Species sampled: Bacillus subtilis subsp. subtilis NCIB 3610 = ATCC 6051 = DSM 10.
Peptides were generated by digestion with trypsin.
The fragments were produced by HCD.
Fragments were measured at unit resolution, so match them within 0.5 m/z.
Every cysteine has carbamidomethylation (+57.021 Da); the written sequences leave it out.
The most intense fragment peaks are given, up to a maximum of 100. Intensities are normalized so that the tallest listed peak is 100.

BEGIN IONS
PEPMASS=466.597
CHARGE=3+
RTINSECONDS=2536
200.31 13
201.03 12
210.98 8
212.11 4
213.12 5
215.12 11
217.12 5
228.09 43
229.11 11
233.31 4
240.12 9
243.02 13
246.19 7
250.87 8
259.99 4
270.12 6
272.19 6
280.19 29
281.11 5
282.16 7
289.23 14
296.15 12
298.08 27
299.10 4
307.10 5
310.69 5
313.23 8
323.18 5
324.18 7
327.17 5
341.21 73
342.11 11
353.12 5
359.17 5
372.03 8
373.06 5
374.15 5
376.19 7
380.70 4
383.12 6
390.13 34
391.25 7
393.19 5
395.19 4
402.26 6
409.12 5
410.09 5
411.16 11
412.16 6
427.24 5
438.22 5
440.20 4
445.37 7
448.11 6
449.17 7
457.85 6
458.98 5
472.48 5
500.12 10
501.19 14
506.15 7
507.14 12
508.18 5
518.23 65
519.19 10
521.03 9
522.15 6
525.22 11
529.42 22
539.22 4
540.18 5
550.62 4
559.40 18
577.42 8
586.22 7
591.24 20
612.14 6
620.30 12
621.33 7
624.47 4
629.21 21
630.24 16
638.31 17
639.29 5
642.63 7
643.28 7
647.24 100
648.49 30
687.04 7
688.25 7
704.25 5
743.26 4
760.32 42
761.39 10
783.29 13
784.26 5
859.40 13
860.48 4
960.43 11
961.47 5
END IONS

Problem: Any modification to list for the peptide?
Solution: Modifications to report: none.

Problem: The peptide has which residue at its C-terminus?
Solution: It is arginine (R).

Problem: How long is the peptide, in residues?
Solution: Length: 12 residues.

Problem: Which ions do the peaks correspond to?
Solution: y2 +NR at 289.23 | y3 +T at 390.13 | y4 +Q at 518.23 | y5 +E at 647.24 | y6 +I at 760.32 | y6²⁺ at 380.70 | y7 +V at 859.40 | y8 +T at 960.43 | y9²⁺ +P at 529.42 | b2 +NL at 228.09 | b3 +I at 341.21 | b4 +P at 438.22 | b5 +T at 539.22 | b6 +V at 638.31 | y4-NH3 at 501.19 | y5-H2O at 629.21 | b3-H2O at 323.18 | b6-H2O at 620.30 | a3 at 313.23 | y3 iso1 at 391.25 | y4 iso1 at 519.19 | b6 iso1 at 639.29 | y6 iso1 at 761.39 | y7 iso1 at 860.48 | y8 iso1 at 961.47

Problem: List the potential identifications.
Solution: NLIPTVIEQTNR
ID confidence: secure

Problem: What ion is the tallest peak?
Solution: Peak at m/z 647.24, assigned y5: the last 5 residues (EQTNR), charge 1+.

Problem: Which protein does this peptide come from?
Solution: ATP-dependent Clp protease proteolytic subunit (clpP, P80244), residues 2 to 13.